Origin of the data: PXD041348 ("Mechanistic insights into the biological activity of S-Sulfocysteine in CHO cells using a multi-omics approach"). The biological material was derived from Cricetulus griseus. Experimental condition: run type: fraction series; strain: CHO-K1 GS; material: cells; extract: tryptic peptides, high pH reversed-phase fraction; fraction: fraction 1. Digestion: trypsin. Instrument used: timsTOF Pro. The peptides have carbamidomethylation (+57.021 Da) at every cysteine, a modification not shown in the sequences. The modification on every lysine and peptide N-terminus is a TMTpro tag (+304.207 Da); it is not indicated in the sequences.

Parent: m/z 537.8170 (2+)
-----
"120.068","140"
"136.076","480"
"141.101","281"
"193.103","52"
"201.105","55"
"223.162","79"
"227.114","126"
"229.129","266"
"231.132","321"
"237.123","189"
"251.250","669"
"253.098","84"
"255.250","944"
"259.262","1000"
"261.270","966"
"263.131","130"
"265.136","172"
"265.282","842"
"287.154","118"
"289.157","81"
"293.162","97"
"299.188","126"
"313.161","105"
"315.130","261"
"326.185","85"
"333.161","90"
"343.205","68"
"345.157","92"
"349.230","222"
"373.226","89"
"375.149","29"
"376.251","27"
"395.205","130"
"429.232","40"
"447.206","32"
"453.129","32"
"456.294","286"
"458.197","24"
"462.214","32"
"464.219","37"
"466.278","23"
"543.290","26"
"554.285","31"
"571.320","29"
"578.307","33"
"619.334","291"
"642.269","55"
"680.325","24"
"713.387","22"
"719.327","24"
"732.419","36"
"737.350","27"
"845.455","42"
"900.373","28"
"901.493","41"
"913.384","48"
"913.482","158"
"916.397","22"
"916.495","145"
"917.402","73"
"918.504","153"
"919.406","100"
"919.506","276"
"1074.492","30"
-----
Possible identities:
  AQDIPAR - very likely
Modifications: only the fixed ones
Share of listed intensity explained: 11%
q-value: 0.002
Fragment assignments:
-----
"120.068","140" "none"
"136.076","480" "none"
"141.101","281" "none"
"193.103","52" "none"
"201.105","55" "none"
"223.162","79" "none"
"227.114","126" "none"
"229.129","266" "y(2)-NH3"
"231.132","321" "none"
"237.123","189" "none"
"251.250","669" "none"
"253.098","84" "none"
"255.250","944" "none"
"259.262","1000" "none"
"261.270","966" "none"
"263.131","130" "none"
"265.136","172" "none"
"265.282","842" "none"
"287.154","118" "none"
"289.157","81" "none"
"293.162","97" "none"
"299.188","126" "none"
"313.161","105" "none"
"315.130","261" "none"
"326.185","85" "y(3)-NH3"
"333.161","90" "none"
"343.205","68" "y(3)"
"345.157","92" "none"
"349.230","222" "none"
"373.226","89" "none"
"375.149","29" "none"
"376.251","27" "b(1)"
"395.205","130" "none"
"429.232","40" "none"
"447.206","32" "none"
"453.129","32" "none"
"456.294","286" "y(4)"
"458.197","24" "none"
"462.214","32" "none"
"464.219","37" "none"
"466.278","23" "none"
"543.290","26" "none"
"554.285","31" "y(5)-NH3"
"571.320","29" "y(5)"
"578.307","33" "none"
"619.334","291" "b(3)"
"642.269","55" "none"
"680.325","24" "none"
"713.387","22" "none"
"719.327","24" "none"
"732.419","36" "b(4)"
"737.350","27" "none"
"845.455","42" "none"
"900.373","28" "none"
"901.493","41" "none"
"913.384","48" "none"
"913.482","158" "none"
"916.397","22" "none"
"916.495","145" "none"
"917.402","73" "none"
"918.504","153" "none"
"919.406","100" "none"
"919.506","276" "none"
"1074.492","30" "none"
-----